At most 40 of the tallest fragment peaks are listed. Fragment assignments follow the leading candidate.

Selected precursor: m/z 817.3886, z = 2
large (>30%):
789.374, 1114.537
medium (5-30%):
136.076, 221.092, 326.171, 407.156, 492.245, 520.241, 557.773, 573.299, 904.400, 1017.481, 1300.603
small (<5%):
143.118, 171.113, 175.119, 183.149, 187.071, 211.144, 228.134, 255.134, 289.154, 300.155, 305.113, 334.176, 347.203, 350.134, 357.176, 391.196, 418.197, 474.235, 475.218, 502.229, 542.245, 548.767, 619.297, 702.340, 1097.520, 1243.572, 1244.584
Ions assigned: 136.076 [imm Y], 143.118 [int GI-CO], 171.113 [int GI], 175.119 [y1], 183.149 [int PL-CO], 187.071 [int GE], 211.144 [int PL], 221.092 [b2], 228.134 [int GIG], 300.155 [int IGE], 326.171 [int PLD], 334.176 [b3], 347.203 [y3], 357.176 [int GIGE], 391.196 [b4], 492.245 [a5], 502.229 [b5-H2O], 520.241 [b5], 542.245 [int PLDSE], 548.767 [y10-H2O++], 557.773 [y10++], 573.299 [y5], 702.340 [y6], 789.374 [y7], 904.400 [y8], 1017.481 [y9], 1097.520 [y10-NH3], 1114.537 [y10], 1243.572 [y11], 1244.584 [y11 isotope], 1300.603 [y12]
Best hit: YGIGEPLDSEPETAR
Match confidence: 99%
Runners-up: nothing close
Modified residues: none | Formula: C70H108N18O27 | Share of listed intensity explained: 90% | Backbone bonds with an ion: 11 of 14 | Protein match: Titin (Ttn, A2ASS6) | Organism: Mus musculus

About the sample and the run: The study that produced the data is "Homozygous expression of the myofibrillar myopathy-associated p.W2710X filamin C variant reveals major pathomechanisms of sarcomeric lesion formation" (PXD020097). The sample under study is from Mus musculus. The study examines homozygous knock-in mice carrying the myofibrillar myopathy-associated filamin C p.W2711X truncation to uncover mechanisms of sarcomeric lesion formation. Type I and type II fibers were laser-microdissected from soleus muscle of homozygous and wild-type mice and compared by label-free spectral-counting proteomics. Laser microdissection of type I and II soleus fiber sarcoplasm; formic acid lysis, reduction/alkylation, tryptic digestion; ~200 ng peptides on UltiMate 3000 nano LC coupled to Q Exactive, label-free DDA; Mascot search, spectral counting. Sample conditions: material: soleus muscle fiber sarcoplasm, laser-microdissected; extract: tryptic digest. Protease: trypsin. Which instrument? Q Exactive.